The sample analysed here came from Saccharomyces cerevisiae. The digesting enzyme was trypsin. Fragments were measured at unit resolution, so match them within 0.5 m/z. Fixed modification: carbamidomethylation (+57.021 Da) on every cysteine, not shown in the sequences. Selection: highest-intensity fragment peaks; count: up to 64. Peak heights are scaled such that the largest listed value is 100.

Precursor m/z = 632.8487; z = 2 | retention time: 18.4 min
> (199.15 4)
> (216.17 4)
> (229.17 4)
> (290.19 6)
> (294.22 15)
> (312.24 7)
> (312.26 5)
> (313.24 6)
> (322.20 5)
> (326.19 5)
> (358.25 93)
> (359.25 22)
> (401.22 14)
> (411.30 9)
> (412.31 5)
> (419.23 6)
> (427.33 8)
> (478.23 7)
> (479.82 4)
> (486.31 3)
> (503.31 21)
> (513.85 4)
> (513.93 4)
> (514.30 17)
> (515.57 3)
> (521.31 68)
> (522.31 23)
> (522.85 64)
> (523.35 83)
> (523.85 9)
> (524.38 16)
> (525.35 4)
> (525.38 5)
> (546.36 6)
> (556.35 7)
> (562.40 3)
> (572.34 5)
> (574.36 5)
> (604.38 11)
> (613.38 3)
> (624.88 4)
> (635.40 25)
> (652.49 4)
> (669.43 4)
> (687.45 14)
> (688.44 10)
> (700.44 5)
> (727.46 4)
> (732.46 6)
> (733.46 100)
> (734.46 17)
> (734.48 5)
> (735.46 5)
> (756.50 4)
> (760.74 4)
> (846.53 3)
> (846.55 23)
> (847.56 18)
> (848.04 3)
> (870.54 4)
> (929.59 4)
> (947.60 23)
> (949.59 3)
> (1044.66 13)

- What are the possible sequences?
  1. GYPTIVLYPGGK, confident

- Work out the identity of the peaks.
  a3 (290.19); y4 (358.25); y4 iso1 (359.25); b4-18 (401.22); b4 (419.23); y5-18 (503.31); b5-18 (514.30); y5 (521.31); y5 iso1 (522.31); y10^2+ (522.85); y11^2+ (604.38); b6-18 (613.38); y7 (733.46); y7 iso1 (734.46); y8 (846.55); y9-18 (929.59); y9 (947.60); y10 (1044.66)

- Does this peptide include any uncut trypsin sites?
  Zero missed sites.

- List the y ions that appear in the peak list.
  y4, y5, y7, y8, y9, y10 and y11.

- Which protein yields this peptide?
  Protein disulfide-isomerase (PDI1, P17967), residues 449 to 460.

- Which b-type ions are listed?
  b4.